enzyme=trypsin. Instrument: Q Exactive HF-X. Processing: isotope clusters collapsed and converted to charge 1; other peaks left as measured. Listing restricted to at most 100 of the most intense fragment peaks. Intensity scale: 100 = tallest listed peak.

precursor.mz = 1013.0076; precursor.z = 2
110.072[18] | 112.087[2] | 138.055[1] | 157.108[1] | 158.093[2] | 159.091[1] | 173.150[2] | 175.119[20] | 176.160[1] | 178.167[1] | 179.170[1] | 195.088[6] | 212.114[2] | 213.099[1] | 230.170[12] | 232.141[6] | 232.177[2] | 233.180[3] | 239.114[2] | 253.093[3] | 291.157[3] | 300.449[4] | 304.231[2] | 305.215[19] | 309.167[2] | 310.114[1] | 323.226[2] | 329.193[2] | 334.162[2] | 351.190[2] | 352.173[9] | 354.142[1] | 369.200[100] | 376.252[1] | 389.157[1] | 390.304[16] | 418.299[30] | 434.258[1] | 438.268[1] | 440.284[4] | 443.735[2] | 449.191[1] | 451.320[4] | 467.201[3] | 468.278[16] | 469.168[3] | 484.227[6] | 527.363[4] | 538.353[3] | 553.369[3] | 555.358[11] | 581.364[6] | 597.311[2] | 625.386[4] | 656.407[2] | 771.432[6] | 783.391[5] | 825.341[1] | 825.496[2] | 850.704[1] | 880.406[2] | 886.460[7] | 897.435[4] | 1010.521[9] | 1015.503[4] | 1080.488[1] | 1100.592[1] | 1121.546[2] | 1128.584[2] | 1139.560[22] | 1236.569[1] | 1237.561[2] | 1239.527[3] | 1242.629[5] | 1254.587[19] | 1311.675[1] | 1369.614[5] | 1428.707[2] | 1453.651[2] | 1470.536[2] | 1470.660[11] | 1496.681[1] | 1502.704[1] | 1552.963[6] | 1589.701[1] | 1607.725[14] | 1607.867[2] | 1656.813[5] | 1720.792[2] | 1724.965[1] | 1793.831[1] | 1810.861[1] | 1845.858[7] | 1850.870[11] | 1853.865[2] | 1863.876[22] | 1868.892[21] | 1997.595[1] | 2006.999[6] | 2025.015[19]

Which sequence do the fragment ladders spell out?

The precursor has m/z 1013.0076 and charge 2+, which gives a neutral mass of 2024.001 Da.

y series | from C-terminus | start H2O + H+ (19.018):
y1 175.119: +156.101 = R
y2 232.141: +57.022 = G
y3 369.200: +137.059 = H
y4 484.227: +115.027 = D
y5 597.311: +113.084 = L/I
y6 783.391: +186.080 = W
y7 897.435: +114.044 = N
y8 1010.521: +113.086 = L/I
y9 1139.560: +129.039 = E
y10 1254.587: +115.027 = D
y11 1369.614: +115.027 = D
y12 1470.660: +101.046 = T
y13 1607.725: +137.065 = H
Remainder from the last y ion to MH+: 417.28 = L/I with the terminal +304.21

b ions read from the N-terminal end; the starting point is a proton (1.007):
b1 418.299: +417.292 = L/I with the terminal +304.21
b2 555.358: +137.059 = H
b3 656.407: +101.049 = T
b4 771.432: +115.025 = D
b5 886.460: +115.028 = D
b6 1015.503: +129.043 = E
b7 1128.584: +113.081 = L/I
b8 1242.629: +114.045 = N
b9 1428.707: +186.078 = W
b11 1656.813: +228.106 = a gap that may be D + L/I, or E + V, or M + P (this step gives no order)
Difference between MH+ less water and the last b ion: 350.18 = a gap, not read here

Calculated mass 2024.004 Da; matched peptide (+304.21)-LHTDDELNWLDHGR. The steps do not tell L from I, so the letters chosen there are not shown by the ladders.

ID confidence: very high
Peak assignments:
m/z 369.20: y3
m/z 418.30: b1
m/z 1139.56: y9
m/z 175.12: y1
m/z 305.22: whole tag
m/z 1254.59: y10
m/z 2025.02: prec
m/z 110.07: immonium H
m/z 390.30: a1
m/z 1607.73: y13
m/z 1470.66: y12
m/z 555.36: b2
m/z 352.17: y3-NH3
m/z 1010.52: y8
m/z 886.46: b5
m/z 232.14: y2
m/z 771.43: b4
m/z 195.09: int. HG
m/z 484.23: y4
m/z 1656.81: b11
m/z 1369.61: y11
m/z 783.39: y6
m/z 1242.63: b8
m/z 527.36: a2
m/z 1015.50: b6
m/z 897.44: y7
m/z 467.20: y4-NH3
m/z 469.17: int. HTDD
m/z 253.09: int. DH
m/z 112.09: immonium R-NH3
m/z 1121.55: y9-H2O
m/z 239.11: int. HT
m/z 1428.71: b9
m/z 1128.58: b7
m/z 880.41: y7-NH3
m/z 1237.56: y10-NH3
m/z 351.19: y3-H2O
m/z 656.41: b3
m/z 158.09: y1-NH3
m/z 597.31: y5
m/z 1589.70: y13-H2O
m/z 354.14: int. HTD
m/z 1236.57: y10-H2O
m/z 310.11: int. DHG
m/z 1100.59: a7
m/z 159.09: immonium W
m/z 157.11: y1-H2O